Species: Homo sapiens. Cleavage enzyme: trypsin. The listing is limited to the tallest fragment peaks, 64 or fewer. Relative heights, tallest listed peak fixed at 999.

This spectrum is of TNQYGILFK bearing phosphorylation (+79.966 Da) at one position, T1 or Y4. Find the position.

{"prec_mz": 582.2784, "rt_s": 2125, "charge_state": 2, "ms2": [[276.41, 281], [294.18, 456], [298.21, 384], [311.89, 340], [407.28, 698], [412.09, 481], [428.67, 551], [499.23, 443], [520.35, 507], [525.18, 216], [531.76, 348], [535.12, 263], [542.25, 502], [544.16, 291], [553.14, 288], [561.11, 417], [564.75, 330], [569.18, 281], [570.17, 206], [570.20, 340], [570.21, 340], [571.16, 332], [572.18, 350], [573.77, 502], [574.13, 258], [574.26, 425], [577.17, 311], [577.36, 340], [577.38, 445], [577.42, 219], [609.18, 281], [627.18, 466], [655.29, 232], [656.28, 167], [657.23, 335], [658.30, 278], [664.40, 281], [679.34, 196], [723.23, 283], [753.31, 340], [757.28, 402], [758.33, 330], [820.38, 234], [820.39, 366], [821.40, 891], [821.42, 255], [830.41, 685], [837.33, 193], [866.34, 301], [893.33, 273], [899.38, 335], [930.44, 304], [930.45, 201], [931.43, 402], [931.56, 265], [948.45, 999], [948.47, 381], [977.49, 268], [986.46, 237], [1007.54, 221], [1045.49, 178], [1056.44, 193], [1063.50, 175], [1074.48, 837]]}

The site that agrees with y8^2 at 531.76, y6 at 820.39 and y7 at 948.45 is Y4 and not T1. The modification is located at Y4, i.e. TNQY[+79.9663]GILFK.

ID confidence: 99%
Peak annotations:
mz,ion
294.18,y2
520.35,y4
531.76,y8^2
569.18,b4-H2O
570.17,b4-NH3
573.77,parent-NH3^2
577.38,y5
627.18,b5-NH3
757.28,b6
820.39,y6
931.43,y7-NH3
948.45,y7
1045.49,y8-NH3